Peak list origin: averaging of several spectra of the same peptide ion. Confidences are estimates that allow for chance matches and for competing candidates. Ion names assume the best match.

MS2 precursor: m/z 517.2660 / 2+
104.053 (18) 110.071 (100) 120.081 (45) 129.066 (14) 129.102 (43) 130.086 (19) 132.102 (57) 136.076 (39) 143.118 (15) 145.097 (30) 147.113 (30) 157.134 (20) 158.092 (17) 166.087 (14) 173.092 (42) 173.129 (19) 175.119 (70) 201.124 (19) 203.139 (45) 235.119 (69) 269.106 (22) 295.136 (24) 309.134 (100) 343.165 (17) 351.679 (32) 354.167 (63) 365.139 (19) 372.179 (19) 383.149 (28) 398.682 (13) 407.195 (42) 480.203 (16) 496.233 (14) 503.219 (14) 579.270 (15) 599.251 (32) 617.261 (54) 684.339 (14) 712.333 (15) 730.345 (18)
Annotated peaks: 132.10: y1, 203.14: y2, 235.12: b2, 372.18: b3, 503.22: b4, 617.26: b5, 309.13: b5^2+, 730.35: b6, 354.17: b3-H2O, 599.25: b5-H2O, 712.33: b6-H2O, 407.20: b7-H2O^2+, 145.10: internal TA-CO, 173.09: internal TA, 269.11: internal HM, 383.15: internal HMN, 480.20: internal PHMN, 496.23: internal HMNI, 104.05: immonium M, 110.07: immonium H
First choice: HPHMNITAL [0.99]
Modified residues: none
Molecular formula: C45H72N14O12S
Calculated mass: 1032.5175 Da
From protein: N-acetyl-gamma-glutamyl-phosphate reductase (argC, P11446)
Protein's organism: Escherichia coli

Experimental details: Species sampled: Escherichia coli. Method used for fragmentation: HCD.